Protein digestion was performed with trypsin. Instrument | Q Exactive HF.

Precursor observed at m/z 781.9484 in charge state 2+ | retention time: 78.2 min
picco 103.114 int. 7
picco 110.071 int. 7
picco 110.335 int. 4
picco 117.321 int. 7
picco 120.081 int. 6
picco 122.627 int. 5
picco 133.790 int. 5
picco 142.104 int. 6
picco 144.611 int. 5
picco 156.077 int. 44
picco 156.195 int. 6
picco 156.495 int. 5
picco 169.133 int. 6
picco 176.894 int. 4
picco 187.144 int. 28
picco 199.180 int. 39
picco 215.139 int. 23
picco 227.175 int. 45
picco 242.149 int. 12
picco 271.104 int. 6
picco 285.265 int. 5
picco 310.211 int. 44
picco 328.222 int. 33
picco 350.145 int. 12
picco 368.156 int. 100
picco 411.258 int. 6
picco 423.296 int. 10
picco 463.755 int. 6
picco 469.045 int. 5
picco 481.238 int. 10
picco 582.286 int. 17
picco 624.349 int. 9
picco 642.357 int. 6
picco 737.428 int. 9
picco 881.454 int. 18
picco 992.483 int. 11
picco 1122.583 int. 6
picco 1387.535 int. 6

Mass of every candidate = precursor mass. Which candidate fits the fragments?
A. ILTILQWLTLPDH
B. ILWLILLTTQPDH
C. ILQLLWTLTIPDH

Result: A, ILTILQWLTLPDH. Number of matched b and y ions: 9 for A, 4 for B and 6 for C.

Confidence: 0.99
Identified fragments: 368.156 (y3), 227.175 (b2), 156.077 (y1), 310.211 (b3-H2O), 199.180 (a2), 328.222 (b3), 187.144 (int(LT-CO)), 215.139 (int(LT)), 881.454 (y7), 582.286 (y5), 350.145 (y3-H2O), 242.149 (int(LQ)), 992.483 (y8-NH3), 481.238 (y4), 423.296 (b4-H2O), 110.071 (Imm-H), 1122.583 (y9), 271.104 (y2)